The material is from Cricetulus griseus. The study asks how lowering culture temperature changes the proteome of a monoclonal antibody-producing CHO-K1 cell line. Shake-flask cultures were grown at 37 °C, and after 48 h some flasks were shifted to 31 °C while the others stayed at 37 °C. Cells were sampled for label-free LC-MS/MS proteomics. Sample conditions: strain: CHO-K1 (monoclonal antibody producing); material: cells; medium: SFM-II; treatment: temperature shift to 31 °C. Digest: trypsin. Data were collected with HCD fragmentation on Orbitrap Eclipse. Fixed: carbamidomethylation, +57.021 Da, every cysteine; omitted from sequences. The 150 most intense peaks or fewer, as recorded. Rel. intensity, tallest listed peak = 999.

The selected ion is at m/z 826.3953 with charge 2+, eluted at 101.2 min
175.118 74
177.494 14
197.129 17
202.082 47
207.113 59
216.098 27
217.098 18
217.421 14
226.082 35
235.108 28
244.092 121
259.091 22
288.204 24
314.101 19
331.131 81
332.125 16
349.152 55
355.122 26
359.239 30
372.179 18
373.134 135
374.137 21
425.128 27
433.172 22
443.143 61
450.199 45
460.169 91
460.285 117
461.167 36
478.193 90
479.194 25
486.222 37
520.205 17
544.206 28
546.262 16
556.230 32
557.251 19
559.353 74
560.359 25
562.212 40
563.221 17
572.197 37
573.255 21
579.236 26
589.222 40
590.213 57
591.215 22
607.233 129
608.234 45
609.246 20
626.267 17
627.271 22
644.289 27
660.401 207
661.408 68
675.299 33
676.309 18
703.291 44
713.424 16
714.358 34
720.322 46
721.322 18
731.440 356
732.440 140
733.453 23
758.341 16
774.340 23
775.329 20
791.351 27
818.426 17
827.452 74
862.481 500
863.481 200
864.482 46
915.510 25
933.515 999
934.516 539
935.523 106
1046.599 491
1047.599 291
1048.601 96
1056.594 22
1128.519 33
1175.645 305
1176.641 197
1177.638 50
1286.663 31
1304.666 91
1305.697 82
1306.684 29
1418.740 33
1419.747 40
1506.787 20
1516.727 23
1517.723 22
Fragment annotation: -
Ranking: none found
Observed mass: 1650.776 Da